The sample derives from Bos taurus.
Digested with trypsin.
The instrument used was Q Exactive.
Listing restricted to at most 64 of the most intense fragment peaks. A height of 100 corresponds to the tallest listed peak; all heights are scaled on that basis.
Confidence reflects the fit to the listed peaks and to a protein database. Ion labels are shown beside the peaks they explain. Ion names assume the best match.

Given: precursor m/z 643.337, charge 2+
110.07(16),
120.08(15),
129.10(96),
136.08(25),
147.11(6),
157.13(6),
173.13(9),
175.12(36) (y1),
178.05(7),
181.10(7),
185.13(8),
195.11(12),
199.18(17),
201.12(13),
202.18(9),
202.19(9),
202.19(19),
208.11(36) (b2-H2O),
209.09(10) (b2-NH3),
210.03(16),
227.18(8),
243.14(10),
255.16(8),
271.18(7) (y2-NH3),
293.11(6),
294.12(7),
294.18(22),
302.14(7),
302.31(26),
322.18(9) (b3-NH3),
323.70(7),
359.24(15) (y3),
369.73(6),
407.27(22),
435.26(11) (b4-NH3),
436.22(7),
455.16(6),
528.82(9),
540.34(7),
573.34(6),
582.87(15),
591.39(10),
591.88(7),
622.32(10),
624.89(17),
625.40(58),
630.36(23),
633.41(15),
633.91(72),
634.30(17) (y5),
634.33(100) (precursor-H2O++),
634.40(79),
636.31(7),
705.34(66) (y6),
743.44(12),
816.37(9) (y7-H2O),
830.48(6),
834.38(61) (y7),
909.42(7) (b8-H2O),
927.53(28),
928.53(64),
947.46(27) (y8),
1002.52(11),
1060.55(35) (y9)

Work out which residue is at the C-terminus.
The residue is arginine (R).

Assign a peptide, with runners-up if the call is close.
QPLLEAC[Carbamidomethyl]DALR, probability 99%